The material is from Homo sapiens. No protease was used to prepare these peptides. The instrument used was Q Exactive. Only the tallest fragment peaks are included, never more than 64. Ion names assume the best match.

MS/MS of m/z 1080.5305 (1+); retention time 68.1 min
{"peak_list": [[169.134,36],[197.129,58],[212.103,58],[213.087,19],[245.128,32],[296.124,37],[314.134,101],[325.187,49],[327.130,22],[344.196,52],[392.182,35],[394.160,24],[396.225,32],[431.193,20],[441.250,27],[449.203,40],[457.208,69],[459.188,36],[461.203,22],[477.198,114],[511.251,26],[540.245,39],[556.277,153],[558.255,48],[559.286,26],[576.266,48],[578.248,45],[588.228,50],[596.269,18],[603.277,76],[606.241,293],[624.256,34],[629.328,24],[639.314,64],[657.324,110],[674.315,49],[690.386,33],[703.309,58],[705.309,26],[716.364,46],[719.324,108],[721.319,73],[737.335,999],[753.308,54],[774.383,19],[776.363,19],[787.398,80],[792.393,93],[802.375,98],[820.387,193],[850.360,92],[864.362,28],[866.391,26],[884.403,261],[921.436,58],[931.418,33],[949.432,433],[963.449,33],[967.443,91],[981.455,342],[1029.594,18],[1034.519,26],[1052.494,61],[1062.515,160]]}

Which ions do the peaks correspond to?
y6 = 737.335; y7 +F = 884.403; y8 +P = 981.455; b2 +VP = 197.129; b3 +F = 344.196; b4 +P = 441.250; b5 +D = 556.277; b6 +T = 657.324; b7 +Y = 820.387; b8 +E = 949.432; y6-H2O = 719.324; y7-H2O = 866.391; y8-H2O = 963.449; b6-H2O = 639.314; b7-H2O = 802.375; b8-H2O = 931.418; a2 = 169.134; a6 = 629.328; a7 = 792.393; a8 = 921.436; prec-H2O = 1062.515; PD internal = 213.087; PF internal = 245.128; PDT-H2O internal = 296.124; PDT internal = 314.134; TYE internal = 394.160; PFPD internal = 457.208; FPDT internal = 461.203; PDTY internal = 477.198; PFPDT internal = 558.255; PDTYE internal = 606.241; PFPDTY internal = 721.319

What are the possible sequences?
VPFPDTYEI
P(correct): 99%

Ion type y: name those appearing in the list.
y6, y7 and y8.